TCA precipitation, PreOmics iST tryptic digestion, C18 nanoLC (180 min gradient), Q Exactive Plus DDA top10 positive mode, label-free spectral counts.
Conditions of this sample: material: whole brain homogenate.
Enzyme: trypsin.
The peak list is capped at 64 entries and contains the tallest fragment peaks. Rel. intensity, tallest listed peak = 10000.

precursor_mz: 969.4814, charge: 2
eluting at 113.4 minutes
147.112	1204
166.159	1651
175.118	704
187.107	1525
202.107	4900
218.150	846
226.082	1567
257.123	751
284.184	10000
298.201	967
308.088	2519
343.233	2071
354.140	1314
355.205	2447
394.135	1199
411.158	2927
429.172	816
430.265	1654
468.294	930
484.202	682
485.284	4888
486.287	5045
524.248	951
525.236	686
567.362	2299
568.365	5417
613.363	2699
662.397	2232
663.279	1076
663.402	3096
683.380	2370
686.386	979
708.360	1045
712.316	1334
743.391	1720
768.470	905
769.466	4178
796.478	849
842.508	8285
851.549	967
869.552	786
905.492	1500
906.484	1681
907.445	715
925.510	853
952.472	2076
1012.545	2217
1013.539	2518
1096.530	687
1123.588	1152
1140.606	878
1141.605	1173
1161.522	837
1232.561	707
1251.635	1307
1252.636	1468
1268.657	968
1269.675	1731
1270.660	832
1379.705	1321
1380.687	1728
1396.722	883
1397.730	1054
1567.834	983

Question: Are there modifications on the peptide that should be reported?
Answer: No.

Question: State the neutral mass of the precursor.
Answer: (m/z − 1.00728) × 2 = 1936.948 Da.

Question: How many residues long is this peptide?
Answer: 17 residues long.

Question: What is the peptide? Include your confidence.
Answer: ENQGLQQQSEISQLHAK, 90%

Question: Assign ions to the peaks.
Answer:
ion	m/z
y1	147.112
y2	218.150
y3	355.205
y4	468.294
y6	683.380
y7	796.478
y8	925.510
y9	1012.545
y10	1140.606
y11	1268.657
y12	1396.722
b4	429.172
y10-NH3	1123.588
y11-NH3	1251.635
y12-NH3	1379.705
b2-H2O	226.082
b3-H2O	354.140
b4-H2O	411.158
b5-H2O	524.248
b5-NH3	525.236
y10 M+1	1141.605
y11-NH3 M+1	1252.636
y12 M+1	1397.730

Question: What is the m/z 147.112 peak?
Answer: The peak at m/z 147.112 is y1: the last residue (K), charge 1+.

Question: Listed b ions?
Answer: b4.